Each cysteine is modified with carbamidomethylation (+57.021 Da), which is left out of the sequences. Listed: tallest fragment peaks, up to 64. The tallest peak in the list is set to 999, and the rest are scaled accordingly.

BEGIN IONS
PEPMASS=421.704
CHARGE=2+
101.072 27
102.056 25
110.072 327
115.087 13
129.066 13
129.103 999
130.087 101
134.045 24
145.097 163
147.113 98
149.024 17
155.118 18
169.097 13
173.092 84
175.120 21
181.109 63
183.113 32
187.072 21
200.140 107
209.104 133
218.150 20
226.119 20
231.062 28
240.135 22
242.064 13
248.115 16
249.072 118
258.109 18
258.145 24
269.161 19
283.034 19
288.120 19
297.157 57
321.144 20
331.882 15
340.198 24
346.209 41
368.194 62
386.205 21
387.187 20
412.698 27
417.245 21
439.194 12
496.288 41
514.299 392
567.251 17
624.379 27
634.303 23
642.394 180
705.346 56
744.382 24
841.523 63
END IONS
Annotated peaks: 101.072 is Q immonium, 102.056 is E immonium, 110.072 is H immonium, 129.103 is y1-H2O, 130.087 is y1-NH3, 147.113 is y1, 181.109 is a2, 209.104 is b2, 258.145 is y2-H2O, 386.205 is y3-H2O, 387.187 is y3-NH3, 412.698 is parent-H2O++, 439.194 is b4, 567.251 is b5, 634.303 is y5, 705.346 is y6
Plausible peptides:
1. HATEQEK | high, 99%
Mods: none; Calculated mass: 841.3930 Da; Matched intensity: 52%; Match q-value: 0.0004; Protein: Dolichyl-diphosphooligosaccharide--protein glycosyltransferase subunit STT3B (STT3B, Q8TCJ2); Protein's organism: Homo sapiens; Measured neutral mass: 841.393 Da; Order not shown by the fragments: T3-E4

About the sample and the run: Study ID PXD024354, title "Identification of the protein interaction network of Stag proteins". The sample derives from Homo sapiens. The study maps chromatin-bound STAG1 (SA1) interaction partners in HCT116 cells with and without acute auxin-induced RAD21 (cohesin) degradation. SA1 immunoprecipitations from untreated, auxin-treated, control siRNA and SA1 siRNA cells, plus IgG mock pulldowns, were compared by label-free quantification in three biological replicates. The sample: strain: HCT116 RAD21-mAID-mClover OsTIR1; material: chromatin-bound protein immunoprecipitate. Enzyme: trypsin. Mass spectrometer: Q Exactive. The peak lists were processed by MaxQuant, which moves fragments of known charge to their 1+ m/z.